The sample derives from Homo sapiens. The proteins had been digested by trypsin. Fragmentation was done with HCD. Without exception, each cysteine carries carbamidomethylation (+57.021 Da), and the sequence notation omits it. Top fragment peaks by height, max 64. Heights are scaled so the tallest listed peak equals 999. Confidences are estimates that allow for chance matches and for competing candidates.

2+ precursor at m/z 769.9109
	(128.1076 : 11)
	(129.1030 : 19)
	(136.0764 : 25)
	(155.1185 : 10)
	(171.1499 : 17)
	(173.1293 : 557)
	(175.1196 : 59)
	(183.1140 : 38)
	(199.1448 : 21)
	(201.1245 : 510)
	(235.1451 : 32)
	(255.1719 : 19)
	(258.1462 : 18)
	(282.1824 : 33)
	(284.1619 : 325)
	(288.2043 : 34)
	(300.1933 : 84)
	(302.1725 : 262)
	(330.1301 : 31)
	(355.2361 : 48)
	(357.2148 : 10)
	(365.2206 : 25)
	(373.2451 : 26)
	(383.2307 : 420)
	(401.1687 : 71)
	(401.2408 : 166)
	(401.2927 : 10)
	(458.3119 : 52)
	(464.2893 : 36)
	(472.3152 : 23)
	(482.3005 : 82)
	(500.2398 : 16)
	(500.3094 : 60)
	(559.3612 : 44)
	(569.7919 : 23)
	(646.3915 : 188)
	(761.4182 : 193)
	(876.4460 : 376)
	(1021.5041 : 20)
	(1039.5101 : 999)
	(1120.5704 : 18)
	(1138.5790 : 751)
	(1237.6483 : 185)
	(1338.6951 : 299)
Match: TVTVVYDDSTGLIR, probability 99%
Modified residues: none
Precursor mass error: +5.5 ppm
Bonds covered: 12 of 13
Precursor neutral mass: 1537.807 Da
Order not fixed by the main ion series: T1-V2
Peak labels:
- imm(Y), 136.0764
- internal-VV-CO, 171.1499
- a2, 173.1293
- y1, 175.1196
- b2-H2O, 183.1140
- internal-VV, 199.1448
- b2, 201.1245
- internal-VTV-H2O, 282.1824
- b3-H2O, 284.1619
- y2, 288.2043
- internal-VTV, 300.1933
- b3, 302.1725
- a4, 373.2451
- b4-H2O, 383.2307
- b4, 401.2408
- y3, 401.2927
- y4, 458.3119
- a5, 472.3152
- b5-H2O, 482.3005
- b5, 500.3094
- y5, 559.3612
- y10++, 569.7919
- y6, 646.3915
- y7, 761.4182
- y8, 876.4460
- y9-H2O, 1021.5041
- y9, 1039.5101
- y10-H2O, 1120.5704
- y10, 1138.5790
- y11, 1237.6483
- y12, 1338.6951